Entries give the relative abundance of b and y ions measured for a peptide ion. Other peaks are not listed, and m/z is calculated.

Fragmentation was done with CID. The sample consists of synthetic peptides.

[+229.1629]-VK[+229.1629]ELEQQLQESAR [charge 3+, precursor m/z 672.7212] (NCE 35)
246.156 / 20 y2
329.239 / 100 b1
333.188 / 250 y3
343.752 / 80 b2^2
408.273 / 669 b3^2
462.231 / 130 y4
464.815 / 390 b4^2
480.249 / 20 y8^2
529.337 / 999 b5^2
590.289 / 260 y5
593.366 / 579 b6^2
657.395 / 749 b7^2
665.833 / 20 y11^2
686.497 / 40 b2
703.373 / 270 y6
713.937 / 380 b8^2
777.966 / 300 b9^2
815.539 / 60 b3
831.432 / 230 y7
842.488 / 480 b10^2
844.462 / 210 y12^2
886.004 / 130 b11^2
921.522 / 300 b12^2
928.623 / 40 b4
959.490 / 360 y8
1057.666 / 90 b5
1088.533 / 190 y9
1185.724 / 70 b6
1201.617 / 130 y10
1313.783 / 30 b7
1330.660 / 30 y11
1426.867 / 20 b8

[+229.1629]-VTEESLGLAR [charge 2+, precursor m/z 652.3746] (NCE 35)
246.156 / 20 y2
329.239 / 370 b1
359.240 / 20 y3
416.262 / 100 y4
430.286 / 120 b2
529.346 / 70 y5
559.329 / 370 b3
616.378 / 689 y6
688.371 / 490 b4
745.420 / 430 y7
775.404 / 290 b5
874.463 / 170 y8
888.488 / 180 b6
945.509 / 569 b7
975.511 / 999 y9
1058.593 / 340 b8
1129.630 / 340 b9

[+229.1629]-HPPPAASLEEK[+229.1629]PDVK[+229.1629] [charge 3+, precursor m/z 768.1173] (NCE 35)
367.229 / 160 b1
376.276 / 20 y1
475.344 / 100 y2
522.845 / 40 y5^2
587.366 / 30 y6^2
651.887 / 10 y7^2
687.424 / 70 y4
751.945 / 10 y9^2
808.464 / 40 b11^2
871.509 / 90 y12^2
914.504 / 90 b13^2
920.035 / 140 y13^2
968.561 / 999 y14^2
1044.682 / 10 y5

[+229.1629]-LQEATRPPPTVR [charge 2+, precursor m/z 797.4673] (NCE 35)
274.187 / 30 y2
343.254 / 130 b1
375.235 / 10 y3
411.751 / 20 y7^2
464.774 / 20 b6^2
471.313 / 110 b2
472.288 / 60 y4
497.793 / 60 y9^2
513.301 / 10 b7^2
561.827 / 10 b8^2
562.315 / 20 y10^2
569.341 / 40 y5
600.355 / 300 b3
626.344 / 40 y11^2
660.877 / 90 b10^2
666.393 / 999 y6
671.393 / 120 b4
710.411 / 170 b11^2
772.440 / 110 b5
822.494 / 40 y7
923.542 / 20 y8
928.541 / 659 b6
994.579 / 120 y9
1025.594 / 20 b7
1123.622 / 10 y10
1219.700 / 30 b9
1251.680 / 30 y11
1320.747 / 40 b10
1419.816 / 250 b11

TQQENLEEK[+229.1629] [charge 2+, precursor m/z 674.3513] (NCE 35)
230.114 / 191 b2
358.172 / 162 b3
374.226 / 602 y4^2
376.276 / 573 y1
431.248 / 44 y5^2
487.215 / 176 b4
495.769 / 59 y6^2
505.318 / 764 y2
559.798 / 691 y7^2
601.258 / 162 b5
623.827 / 73 y8^2
634.361 / 999 y3
714.342 / 294 b6
747.445 / 309 y4
843.384 / 176 b7
861.488 / 279 y5
972.427 / 206 b8
990.531 / 250 y6
1118.589 / 279 y7

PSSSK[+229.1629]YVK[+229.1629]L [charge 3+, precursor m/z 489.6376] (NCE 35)
185.092 / 90 b2
245.184 / 40 y2^2
272.124 / 40 b3
359.156 / 579 b4
376.249 / 330 y4^2
440.242 / 509 b6^2
554.878 / 120 y5^2
588.428 / 410 y3
598.394 / 300 y6^2
641.910 / 999 y7^2
668.405 / 70 b8^2
685.426 / 549 y8^2
716.414 / 30 b5
751.492 / 320 y4

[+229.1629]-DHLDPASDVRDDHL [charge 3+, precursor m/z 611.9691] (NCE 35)
269.161 / 20 y2
298.174 / 30 b3^2
345.197 / 30 b1
355.687 / 220 b4^2
377.696 / 130 y6^2
384.188 / 40 y3
404.214 / 40 b5^2
439.732 / 40 b6^2
478.725 / 20 y8^2
482.256 / 70 b2
483.248 / 50 b7^2
499.215 / 20 y4
514.244 / 20 y9^2
540.762 / 60 b8^2
562.770 / 999 y10^2
590.296 / 170 b9^2
595.340 / 100 b3
620.284 / 20 y11^2
655.316 / 20 y5
668.346 / 30 b10^2
710.367 / 609 b4
725.860 / 140 b11^2
745.355 / 30 y13^2
754.384 / 40 y6
783.373 / 200 b12^2
851.903 / 60 b13^2
869.411 / 20 y7
956.443 / 60 y8
1027.480 / 10 y9
1080.516 / 60 b8
1124.533 / 40 y10

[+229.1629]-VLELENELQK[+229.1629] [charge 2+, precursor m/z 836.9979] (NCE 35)
329.239 / 383 b1
376.276 / 999 y1
430.756 / 42 y5^2
442.323 / 255 b2
495.277 / 42 y6^2
504.334 / 383 y2
551.819 / 21 y7^2
571.365 / 765 b3
616.340 / 128 y8^2
617.418 / 468 y3
672.882 / 85 y9^2
684.449 / 361 b4
746.461 / 276 y4
813.492 / 786 b5
860.504 / 468 y5
927.535 / 340 b6
989.547 / 531 y6
1056.578 / 510 b7
1102.631 / 617 y7
1169.661 / 425 b8
1231.673 / 446 y8
1297.720 / 510 b9
1344.757 / 744 y9

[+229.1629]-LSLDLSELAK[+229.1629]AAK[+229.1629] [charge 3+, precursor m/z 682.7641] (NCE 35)
343.254 / 145 b1
376.276 / 226 y1
430.286 / 113 b2
438.308 / 129 y4^2
447.313 / 177 y2
473.826 / 177 y5^2
518.350 / 290 y3
530.368 / 274 y6^2
543.370 / 81 b3
594.889 / 64 y7^2
638.405 / 177 y8^2
658.397 / 612 b4
694.948 / 660 y9^2
752.461 / 242 y10^2
764.971 / 500 b10^2
771.481 / 113 b5
800.490 / 322 b11^2
809.003 / 97 y11^2
836.008 / 242 b12^2
852.519 / 612 y12^2
858.513 / 81 b6
875.608 / 113 y4
946.645 / 999 y5
987.556 / 161 b7
1059.729 / 32 y6
1100.640 / 81 b8
1171.677 / 64 b9
1188.772 / 48 y7
1275.804 / 16 y8

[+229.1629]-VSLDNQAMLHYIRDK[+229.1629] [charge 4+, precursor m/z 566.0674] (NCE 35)
324.206 / 20 y3^2
329.239 / 40 b1
354.208 / 70 y6^3
376.276 / 120 y1
380.748 / 60 y4^2
391.903 / 50 y7^3
416.271 / 90 b2
435.583 / 140 y8^3
459.262 / 100 y9^3
462.279 / 160 y5^2
491.303 / 30 y2
501.948 / 30 y10^3
529.355 / 250 b3
530.809 / 370 y6^2
539.963 / 270 y11^3
578.305 / 30 y12^3
587.351 / 480 y7^2
590.989 / 30 b13^3
616.000 / 10 y13^3
629.331 / 70 b14^3
644.382 / 310 b4
645.010 / 130 y14^3
647.404 / 30 y3
652.871 / 999 y8^2
669.856 / 110 b10^2
688.390 / 869 y9^2
751.387 / 20 b11^2
752.419 / 100 y10^2
758.425 / 80 b5
760.488 / 20 y4
809.440 / 20 y11^2
886.483 / 40 b6
957.520 / 40 b7
1088.561 / 10 b8

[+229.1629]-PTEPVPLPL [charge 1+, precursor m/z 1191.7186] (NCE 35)
428.271 / 60 b2
439.292 / 20 y4
557.313 / 410 b3
635.413 / 40 y6
654.366 / 220 b4
753.434 / 999 b5
850.487 / 60 b6
963.571 / 819 b7
1060.624 / 50 b8

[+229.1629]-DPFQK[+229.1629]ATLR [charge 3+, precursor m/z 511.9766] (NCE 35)
175.119 / 50 y1
345.197 / 529 b1
409.276 / 10 y5^2
442.250 / 30 b2
460.288 / 10 y4
537.821 / 90 b5^2
573.340 / 70 b6^2
589.318 / 20 b3
595.366 / 999 y8^2
623.863 / 150 b7^2
680.405 / 210 b8^2

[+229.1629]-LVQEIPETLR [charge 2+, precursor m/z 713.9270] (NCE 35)
288.203 / 10 y2
343.254 / 420 b1
389.251 / 320 y3
442.323 / 330 b2
518.293 / 10 y4
542.803 / 30 y9^2
570.381 / 250 b3
615.346 / 519 y5
699.424 / 919 b4
728.430 / 569 y6
812.508 / 999 b5
857.473 / 220 y7
909.561 / 20 b6
985.531 / 490 y8
1038.603 / 290 b7
1084.600 / 709 y9
1139.651 / 70 b8
1252.735 / 100 b9